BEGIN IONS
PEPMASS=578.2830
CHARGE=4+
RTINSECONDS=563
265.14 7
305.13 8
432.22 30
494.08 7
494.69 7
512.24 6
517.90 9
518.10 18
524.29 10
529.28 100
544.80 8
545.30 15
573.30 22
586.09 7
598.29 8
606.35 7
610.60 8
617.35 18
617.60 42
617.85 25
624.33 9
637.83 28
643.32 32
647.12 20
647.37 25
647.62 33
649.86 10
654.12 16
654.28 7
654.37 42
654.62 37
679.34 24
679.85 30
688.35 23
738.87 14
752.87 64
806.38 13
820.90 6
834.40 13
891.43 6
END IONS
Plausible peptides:
- SSRRISQVSSGETEYNPGEAR, 90%
Mods: none
Molecular formula: C93H152N32O37
Theoretical neutral mass: 2309.0996 Da
Intensity explained: 50%
Bond coverage: 8 of 20
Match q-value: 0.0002
Protein match: Neurobeachin-like protein 2 (Nbeal2, Q6ZQA0)
Location: 2722-2742
Taxon: Mus musculus
Order taken from the database: S1-S10, G18-R21
Peak identities:
265.14: y5^2+
432.22: y4
512.24: y5-17
529.28: y5
544.80: b10^2+
573.30: b11^2+
637.83: b12^2+
643.32: y6
679.34: b13-18^2+
679.85: b13-17^2+
688.35: b13^2+
752.87: b14^2+
806.38: y7
834.40: b15^2+
891.43: b16^2+

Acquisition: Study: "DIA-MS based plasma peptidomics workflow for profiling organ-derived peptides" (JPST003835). Sample source (organism): Mus musculus. Recorded for this sample: material: kidney; extract: endogenous peptide extract. Protease treatment was omitted before the peptides were measured. The instrument used was timsTOF HT.